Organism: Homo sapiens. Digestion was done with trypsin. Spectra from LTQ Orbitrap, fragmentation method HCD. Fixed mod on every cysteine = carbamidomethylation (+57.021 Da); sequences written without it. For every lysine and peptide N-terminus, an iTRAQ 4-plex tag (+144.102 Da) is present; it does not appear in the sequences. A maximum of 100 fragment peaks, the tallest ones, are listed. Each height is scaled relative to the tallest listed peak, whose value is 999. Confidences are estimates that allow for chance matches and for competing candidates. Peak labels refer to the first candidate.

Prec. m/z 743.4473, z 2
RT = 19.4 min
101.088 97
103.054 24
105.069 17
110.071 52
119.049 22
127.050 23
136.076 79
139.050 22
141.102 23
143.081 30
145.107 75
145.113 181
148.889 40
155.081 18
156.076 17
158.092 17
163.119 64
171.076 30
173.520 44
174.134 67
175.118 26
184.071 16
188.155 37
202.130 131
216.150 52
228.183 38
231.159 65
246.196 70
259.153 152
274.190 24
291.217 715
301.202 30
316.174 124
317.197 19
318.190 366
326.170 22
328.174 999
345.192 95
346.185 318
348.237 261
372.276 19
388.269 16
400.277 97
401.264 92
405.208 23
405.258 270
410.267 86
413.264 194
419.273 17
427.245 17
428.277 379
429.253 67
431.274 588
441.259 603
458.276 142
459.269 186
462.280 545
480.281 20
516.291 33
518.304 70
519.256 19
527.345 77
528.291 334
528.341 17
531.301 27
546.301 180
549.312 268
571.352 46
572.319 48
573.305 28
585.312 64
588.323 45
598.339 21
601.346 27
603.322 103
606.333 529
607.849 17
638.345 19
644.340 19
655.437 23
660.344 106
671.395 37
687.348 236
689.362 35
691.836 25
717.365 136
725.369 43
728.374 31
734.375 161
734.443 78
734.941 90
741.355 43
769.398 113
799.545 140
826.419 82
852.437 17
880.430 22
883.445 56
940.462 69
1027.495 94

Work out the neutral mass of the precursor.
By the relation M = (m/z − 1.00728) × 2, M is 1484.880 Da.

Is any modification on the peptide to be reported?
No, none to report.

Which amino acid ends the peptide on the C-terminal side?
Lysine, written K.

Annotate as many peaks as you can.
| m/z | ion |
|---|---|
| 291.217 | y1 +K |
| 428.277 | y2 +H |
| 527.345 | y3 +V |
| 799.545 | y4 +K |
| 400.277 | y4^2 |
| 571.352 | y7^2 +LND |
| 216.150 | b1 +A |
| 345.192 | b2 +E |
| 458.276 | b3 +L |
| 572.319 | b4 +N |
| 687.348 | b5 +D |
| 480.281 | b6^2 +K |
| 598.339 | b8^2 +VH |
| 274.190 | y1-NH3 |
| 410.267 | y2-H2O |
| 188.155 | a1 |
| 317.197 | a2 |
| 734.443 | precursor-H2O^2 |
| 734.941 | precursor-NH3^2 |
| 601.346 | int. NDKV |
| 110.071 | H immonium |

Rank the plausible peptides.
AELNDKVHK (strong)

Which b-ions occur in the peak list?
b1, b2, b3, b4, b5, b6 and b8.

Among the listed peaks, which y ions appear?
y1, y2, y3, y4 and y7.

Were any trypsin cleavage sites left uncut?
Missed cleavages: 1; C-terminal to K6.

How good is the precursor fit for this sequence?
Error in ppm: +8.3 (calculated m/z 743.4411).